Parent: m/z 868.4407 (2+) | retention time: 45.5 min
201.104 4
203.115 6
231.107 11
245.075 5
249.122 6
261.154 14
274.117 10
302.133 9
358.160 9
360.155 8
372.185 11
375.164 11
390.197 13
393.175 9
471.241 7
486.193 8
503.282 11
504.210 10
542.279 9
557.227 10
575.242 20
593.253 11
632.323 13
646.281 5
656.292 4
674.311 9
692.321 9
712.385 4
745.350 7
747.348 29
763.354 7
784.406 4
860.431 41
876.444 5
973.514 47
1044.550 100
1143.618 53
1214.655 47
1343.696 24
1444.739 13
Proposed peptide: GSFTEAVALIDEIENK (confident)
Molecular formula: C76H122N18O28; Monoisotopic mass: 1734.8676 Da; Share of listed intensity explained: 88%; Measured neutral mass: 1734.867 Da; Stretches of unproven order: G1-F3, N15-K16
Ion assignments: 245.08: int DE; 249.12: int FT; 261.15: y2; 274.12: b3-H2O; 302.13: int TEA; 358.16: int IDE; 372.19: y3-H2O; 375.16: b4-H2O; 390.20: y3; 393.18: b4; 471.24: int LIDE; 503.28: y4; 504.21: b5-H2O; 575.24: b6-H2O; 593.25: b6; 632.32: y5; 674.31: b7-H2O; 692.32: b7; 745.35: b8-H2O; 747.35: y6; 763.35: b8; 860.43: y7; 876.44: b9; 973.51: y8; 1044.55: y9; 1143.62: y10; 1214.66: y11; 1343.70: y12; 1444.74: y13

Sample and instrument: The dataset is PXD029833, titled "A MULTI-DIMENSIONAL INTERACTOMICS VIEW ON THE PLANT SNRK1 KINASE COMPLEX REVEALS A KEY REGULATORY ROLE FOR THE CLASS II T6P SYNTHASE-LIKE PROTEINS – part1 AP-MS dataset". organism=Arabidopsis thaliana. Proteolysis was carried out with trypsin.